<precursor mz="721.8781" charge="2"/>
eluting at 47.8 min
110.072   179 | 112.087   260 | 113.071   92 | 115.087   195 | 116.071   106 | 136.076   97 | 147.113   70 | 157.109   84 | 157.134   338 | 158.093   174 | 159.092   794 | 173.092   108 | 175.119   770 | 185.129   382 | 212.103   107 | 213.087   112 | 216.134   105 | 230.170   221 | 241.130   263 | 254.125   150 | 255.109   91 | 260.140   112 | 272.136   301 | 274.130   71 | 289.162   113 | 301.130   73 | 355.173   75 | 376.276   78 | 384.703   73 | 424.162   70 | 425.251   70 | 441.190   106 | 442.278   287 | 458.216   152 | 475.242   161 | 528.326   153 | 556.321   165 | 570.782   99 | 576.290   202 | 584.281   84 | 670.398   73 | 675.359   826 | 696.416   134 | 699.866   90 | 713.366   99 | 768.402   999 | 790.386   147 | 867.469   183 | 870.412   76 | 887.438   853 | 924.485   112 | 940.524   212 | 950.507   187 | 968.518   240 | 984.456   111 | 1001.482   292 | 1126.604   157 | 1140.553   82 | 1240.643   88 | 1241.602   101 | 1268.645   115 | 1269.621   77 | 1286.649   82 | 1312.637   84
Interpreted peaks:
ion	m/z
y(1)	175.12
y(2)	289.16
y(3)	475.24
y(4)	576.29
y(5)	675.36
y(6)	790.39
y(7)	887.44
y(8)	1001.48
b(2)	185.13
b(4)	442.28
b(5)	556.32
b(7)	768.40
b(7)^2	384.70
b(8)	867.47
b(9)	968.52
b(11)	1268.65
y(1)-H2O	157.11
y(1)-NH3	158.09
y(2)-NH3	272.14
y(3)-NH3	458.22
y(7)-NH3	870.41
y(8)-NH3	984.46
y(9)-NH3	1140.55
y(9)-NH3^2	570.78
y(10)-NH3	1241.60
y(11)-NH3	1312.64
b(4)-NH3	425.25
b(9)-H2O	950.51
a(2)	157.13
a(5)	528.33
a(9)	940.52
a(11)	1240.64
precursor-NH3^2	713.37
internal AT	173.09
internal NP	212.10
internal PD	213.09
internal WN	301.13
immonium R-NH3	112.09
immonium W	159.09
Top hit: LATRNPDVTWNR
Conf.: confident, 99%
Mods: none | Molecular formula: C62H99N21O19 | Precursor mass error: -0.7 ppm | Share of listed intensity explained: 77% | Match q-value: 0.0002 | Neutral mass: 1441.742 Da

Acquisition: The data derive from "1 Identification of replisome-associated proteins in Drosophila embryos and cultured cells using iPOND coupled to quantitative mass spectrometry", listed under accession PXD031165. The biological source of the sample is Drosophila melanogaster. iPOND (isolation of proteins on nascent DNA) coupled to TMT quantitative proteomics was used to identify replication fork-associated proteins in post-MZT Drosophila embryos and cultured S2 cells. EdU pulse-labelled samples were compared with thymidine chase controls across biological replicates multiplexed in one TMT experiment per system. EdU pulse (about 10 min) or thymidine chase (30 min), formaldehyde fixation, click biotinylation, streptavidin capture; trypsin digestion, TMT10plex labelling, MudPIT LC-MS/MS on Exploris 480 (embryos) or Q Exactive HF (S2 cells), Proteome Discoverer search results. Recorded for this sample: extract: iPOND streptavidin pull-down of EdU-labelled nascent chromatin; multiplexed conditions: EdU pulse and thymidine chase replicates. Enzyme: trypsin. Fragmentation technique: HCD.